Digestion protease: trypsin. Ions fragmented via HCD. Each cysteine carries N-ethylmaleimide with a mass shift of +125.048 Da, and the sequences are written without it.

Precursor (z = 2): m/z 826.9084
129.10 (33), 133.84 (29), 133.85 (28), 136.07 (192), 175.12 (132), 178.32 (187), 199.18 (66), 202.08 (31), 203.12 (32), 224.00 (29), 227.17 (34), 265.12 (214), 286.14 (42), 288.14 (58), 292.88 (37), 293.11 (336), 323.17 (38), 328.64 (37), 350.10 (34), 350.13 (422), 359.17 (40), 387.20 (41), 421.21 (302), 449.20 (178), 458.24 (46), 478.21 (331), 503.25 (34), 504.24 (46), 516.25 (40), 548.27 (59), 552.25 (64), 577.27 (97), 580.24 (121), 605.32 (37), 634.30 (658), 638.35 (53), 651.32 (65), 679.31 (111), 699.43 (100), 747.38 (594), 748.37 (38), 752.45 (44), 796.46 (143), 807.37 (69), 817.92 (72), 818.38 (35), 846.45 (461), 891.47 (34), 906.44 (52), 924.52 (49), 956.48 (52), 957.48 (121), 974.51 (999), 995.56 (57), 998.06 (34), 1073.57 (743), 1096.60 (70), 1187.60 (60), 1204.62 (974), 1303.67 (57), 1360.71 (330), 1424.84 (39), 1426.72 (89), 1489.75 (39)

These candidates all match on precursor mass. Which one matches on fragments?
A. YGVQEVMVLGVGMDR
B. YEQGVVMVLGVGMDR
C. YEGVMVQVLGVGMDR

C, which is YEGVMVQVLGVGMDR. The b and y ions that match come to 9 for A, 11 for B and 19 for C.

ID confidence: almost certain
Peaks accounted for: 175.12 = y1 +R, 478.21 = y4 +GMD, 577.27 = y5 +V, 634.30 = y6 +G, 747.38 = y7 +L, 846.45 = y8 +V, 974.51 = y9 +Q, 1073.57 = y10 +V, 1204.62 = y11 +M, 1303.67 = y12 +V, 1360.71 = y13 +G, 1489.75 = y14 +E, 293.11 = b2 +YE, 350.13 = b3 +G, 449.20 = b4 +V, 580.24 = b5 +M, 679.31 = b6 +V, 807.37 = b7 +Q, 906.44 = b8 +V, 957.48 = y9-NH3, 1187.60 = y11-NH3, 265.12 = a2, 421.21 = a4, 552.25 = a5, 651.32 = a6, 286.14 = internal EGV, 288.14 = internal GVM, 387.20 = internal GVMV, 136.07 = imm. Y